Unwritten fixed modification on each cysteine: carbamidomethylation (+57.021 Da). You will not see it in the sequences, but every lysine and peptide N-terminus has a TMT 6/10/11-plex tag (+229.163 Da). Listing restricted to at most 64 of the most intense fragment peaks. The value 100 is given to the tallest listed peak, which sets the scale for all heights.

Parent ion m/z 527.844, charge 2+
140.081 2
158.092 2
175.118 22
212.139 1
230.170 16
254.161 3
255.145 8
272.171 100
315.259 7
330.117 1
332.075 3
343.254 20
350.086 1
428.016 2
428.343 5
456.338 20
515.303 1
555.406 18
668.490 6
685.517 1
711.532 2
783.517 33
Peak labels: 175.118 -> y1 +R | 272.171 -> y2 +P | 343.254 -> b1 +L | 456.338 -> b2 +I | 555.406 -> b3 +V | 668.490 -> b4 +I | 783.517 -> b5 +D | 158.092 -> y1-NH3 | 254.161 -> y2-H2O | 255.145 -> y2-NH3 | 315.259 -> a1 | 428.343 -> a2 | 230.170 -> whole tag
Likeliest peptide: LIVIDPR [99%]
Modifications: only the fixed ones
Calculated monoisotopic mass: 1053.6749 Da
Bond coverage: 6 of 6

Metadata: Peptides were generated by digestion with trypsin. Instrument = Orbitrap Fusion Lumos.